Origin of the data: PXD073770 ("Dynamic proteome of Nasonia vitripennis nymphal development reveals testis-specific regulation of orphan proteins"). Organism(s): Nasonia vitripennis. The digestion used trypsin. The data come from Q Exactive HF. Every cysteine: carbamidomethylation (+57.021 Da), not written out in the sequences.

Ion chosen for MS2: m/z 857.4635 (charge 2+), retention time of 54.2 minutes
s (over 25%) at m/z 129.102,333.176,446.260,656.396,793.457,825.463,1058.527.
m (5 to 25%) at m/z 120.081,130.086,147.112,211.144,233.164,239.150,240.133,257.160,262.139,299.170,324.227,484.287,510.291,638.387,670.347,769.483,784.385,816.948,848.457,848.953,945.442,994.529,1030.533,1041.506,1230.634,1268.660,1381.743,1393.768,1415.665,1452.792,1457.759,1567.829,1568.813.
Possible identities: {"KQGGLGEM[Oxidation]QIPLLADK": "very high, 99%"}
Error: -0.4 ppm; Share of listed intensity explained: 88%; Bonds covered: 9 of 15; Taxon: Nasonia vitripennis
Fragment matches: y1-H2O = 129.102, y1-NH3 = 130.086, y1 = 147.112, IP internal = 211.144, b2-H2O = 239.150, b2-NH3 = 240.133, b2 = 257.160, y2 = 262.139, IPL internal = 324.227, y3 = 333.176, y4 = 446.260, b5 = 484.287, PLLAD internal = 510.291, y6-H2O = 638.387, y6 = 656.396, b7 = 670.347, y7 = 769.483, prec-CH4SO++ = 825.463, prec-H2O++ = 848.457, prec-NH3++ = 848.953, b9 = 945.442, b10-CH4SO = 994.529, a10 = 1030.533, b10-NH3 = 1041.506, b10 = 1058.527, y11 = 1230.634, b12 = 1268.660, b13 = 1381.743, y14-CH4SO = 1393.768, b14 = 1452.792, y14 = 1457.759